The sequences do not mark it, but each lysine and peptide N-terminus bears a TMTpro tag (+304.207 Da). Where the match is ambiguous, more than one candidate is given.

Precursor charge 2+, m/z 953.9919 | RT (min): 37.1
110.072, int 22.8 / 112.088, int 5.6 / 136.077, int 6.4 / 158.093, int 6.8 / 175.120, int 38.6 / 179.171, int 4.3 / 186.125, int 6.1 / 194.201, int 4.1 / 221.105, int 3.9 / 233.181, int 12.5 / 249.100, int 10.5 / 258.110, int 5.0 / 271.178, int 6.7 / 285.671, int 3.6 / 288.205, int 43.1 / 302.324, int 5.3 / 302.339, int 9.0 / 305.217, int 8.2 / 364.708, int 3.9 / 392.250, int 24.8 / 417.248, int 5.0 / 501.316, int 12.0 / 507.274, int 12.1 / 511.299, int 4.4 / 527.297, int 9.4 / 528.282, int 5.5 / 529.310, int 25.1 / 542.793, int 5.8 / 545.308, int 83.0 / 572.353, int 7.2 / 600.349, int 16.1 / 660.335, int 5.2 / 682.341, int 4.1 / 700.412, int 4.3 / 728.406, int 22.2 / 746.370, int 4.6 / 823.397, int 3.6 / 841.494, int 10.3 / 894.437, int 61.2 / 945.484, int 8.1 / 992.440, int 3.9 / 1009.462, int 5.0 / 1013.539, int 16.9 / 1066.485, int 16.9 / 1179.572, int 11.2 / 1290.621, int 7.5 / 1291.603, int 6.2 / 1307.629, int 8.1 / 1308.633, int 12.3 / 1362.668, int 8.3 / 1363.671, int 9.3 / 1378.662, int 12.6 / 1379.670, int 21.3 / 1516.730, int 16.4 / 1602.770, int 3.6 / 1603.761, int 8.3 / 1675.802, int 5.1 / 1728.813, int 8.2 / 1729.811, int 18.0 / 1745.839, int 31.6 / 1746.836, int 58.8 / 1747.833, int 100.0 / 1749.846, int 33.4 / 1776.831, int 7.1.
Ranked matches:
1. SHAQLGDAYDQEIR, probability 99%
PTMs: only the fixed ones | Calculated monoisotopic mass: 1905.9505 Da | Precursor mass error: +9.8 ppm | Cleavages seen: 13 of 13 | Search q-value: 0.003 | Precursor neutral mass: 1905.969 Da | Peptide ends: one end was not made by the enzyme | Residues the ladder does not order: none
Peak identities: Imm-H at 110.072; Imm-R-NH3 at 112.088; Imm-Y at 136.077; y1-NH3+ at 158.093; y1+ at 175.120; int. QE at 258.110; y2-NH3+ at 271.178; y2+ at 288.205; tag ion at 305.217; b1+ at 392.250; y3+ at 417.248; a2+ at 501.316; b7++ at 507.274; b2-H2O+ at 511.299; y4-H2O+ at 527.297; y4-NH3+ at 528.282; b2+ at 529.310; b8++ at 542.793; y4+ at 545.308; a3+ at 572.353; b3+ at 600.349; y5+ at 660.335; a4+ at 700.412; b4+ at 728.406; y6+ at 823.397; b5+ at 841.494; y7+ at 894.437; prec-NH3++ at 945.484; y8-NH3+ at 992.440; y8+ at 1009.462; b7+ at 1013.539; y9+ at 1066.485; y10+ at 1179.572; y11+ at 1307.629; y11+ isotope at 1308.633; b10+ at 1362.668; b10+ isotope at 1363.671; y12+ at 1378.662

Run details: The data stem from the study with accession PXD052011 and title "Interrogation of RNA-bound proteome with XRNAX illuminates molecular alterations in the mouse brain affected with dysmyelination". The biological material was derived from Mus musculus. Experimental condition: material: whole brain. Peptides were generated by digestion with trypsin. Peptides were fragmented with HCD and the spectra were recorded on Q Exactive HF-X.